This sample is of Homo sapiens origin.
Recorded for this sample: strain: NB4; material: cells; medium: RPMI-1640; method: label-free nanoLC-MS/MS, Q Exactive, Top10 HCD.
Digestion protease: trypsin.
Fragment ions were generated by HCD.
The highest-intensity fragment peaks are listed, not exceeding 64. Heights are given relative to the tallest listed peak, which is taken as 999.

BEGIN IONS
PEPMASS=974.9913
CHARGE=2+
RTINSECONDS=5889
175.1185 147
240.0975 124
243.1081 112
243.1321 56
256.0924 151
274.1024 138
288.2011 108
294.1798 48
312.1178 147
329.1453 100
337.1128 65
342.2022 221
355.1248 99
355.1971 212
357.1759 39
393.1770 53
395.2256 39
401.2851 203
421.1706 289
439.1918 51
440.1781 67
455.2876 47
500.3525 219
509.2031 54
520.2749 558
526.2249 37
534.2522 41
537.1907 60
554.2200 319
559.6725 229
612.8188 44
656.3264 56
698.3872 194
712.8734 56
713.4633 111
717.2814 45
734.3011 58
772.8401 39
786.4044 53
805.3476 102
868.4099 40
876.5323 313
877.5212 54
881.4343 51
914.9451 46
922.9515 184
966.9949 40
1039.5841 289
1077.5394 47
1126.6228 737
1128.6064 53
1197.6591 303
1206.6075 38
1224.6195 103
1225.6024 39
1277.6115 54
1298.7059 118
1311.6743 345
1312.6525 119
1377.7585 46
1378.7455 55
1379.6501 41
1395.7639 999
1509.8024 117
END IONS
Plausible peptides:
1) [Gln->pyro-Glu]-QAEQNPTASYYNVVLLR: 0.99
Mods: cyclisation to pyroglutamate on the N-terminus
Calculated monoisotopic mass: 1947.9690 Da
Precursor error: -0.5 ppm
Explained intensity: 55%
Cleavages seen: 13 of 16
Protein: F-BAR domain only protein 1 (FCHO1, O14526)
Protein positions: 724-740
Neutral mass: 1947.968 Da
Interpreted peaks: 175.1185 y1; 243.1081 internal-QN; 288.2011 y2; 312.1178 b3; 329.1453 internal-AEQ; 357.1759 internal-PTAS; 401.2851 y3; 440.1781 b4; 500.3525 y4; 526.2249 a5; 537.1907 b5-17; 554.2200 b5; 698.3872 y12^2+; 713.4633 y6; 734.3011 b7-18; 805.3476 b8-18; 876.5323 y7; 1039.5841 y8; 1126.6228 y9; 1197.6591 y10; 1298.7059 y11; 1377.7585 y12-18; 1378.7455 y12-17; 1395.7639 y12; 1509.8024 y13